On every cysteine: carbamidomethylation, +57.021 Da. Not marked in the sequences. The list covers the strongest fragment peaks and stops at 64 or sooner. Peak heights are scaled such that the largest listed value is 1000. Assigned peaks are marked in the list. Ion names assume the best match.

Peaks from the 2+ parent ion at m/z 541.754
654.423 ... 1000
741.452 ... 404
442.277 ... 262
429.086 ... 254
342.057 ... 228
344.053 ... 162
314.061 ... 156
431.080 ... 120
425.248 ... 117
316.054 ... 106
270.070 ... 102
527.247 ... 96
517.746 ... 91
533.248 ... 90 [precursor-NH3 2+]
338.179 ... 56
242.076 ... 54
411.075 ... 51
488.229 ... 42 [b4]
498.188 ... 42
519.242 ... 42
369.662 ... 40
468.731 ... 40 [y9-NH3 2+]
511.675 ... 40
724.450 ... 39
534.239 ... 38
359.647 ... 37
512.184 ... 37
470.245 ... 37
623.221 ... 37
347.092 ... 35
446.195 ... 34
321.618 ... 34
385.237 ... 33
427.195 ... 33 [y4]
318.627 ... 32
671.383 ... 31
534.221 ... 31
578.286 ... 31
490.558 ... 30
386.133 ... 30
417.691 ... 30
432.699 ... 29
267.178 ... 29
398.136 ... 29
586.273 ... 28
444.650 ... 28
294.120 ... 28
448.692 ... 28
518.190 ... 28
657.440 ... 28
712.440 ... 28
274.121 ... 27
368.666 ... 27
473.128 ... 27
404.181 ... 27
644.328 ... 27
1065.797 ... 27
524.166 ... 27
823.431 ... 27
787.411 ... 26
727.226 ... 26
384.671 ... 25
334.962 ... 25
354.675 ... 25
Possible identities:
* EETKPASPHS, probability 0.35

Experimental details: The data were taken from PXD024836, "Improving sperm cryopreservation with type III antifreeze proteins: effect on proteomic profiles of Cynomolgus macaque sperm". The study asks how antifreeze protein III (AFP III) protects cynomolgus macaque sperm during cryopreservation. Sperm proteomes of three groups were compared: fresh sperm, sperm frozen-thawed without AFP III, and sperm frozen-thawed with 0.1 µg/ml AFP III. Experimental condition: organism: Macaca fascicularis; material: sperm. Peptides were generated by digestion with trypsin. Which instrument? timsTOF Pro.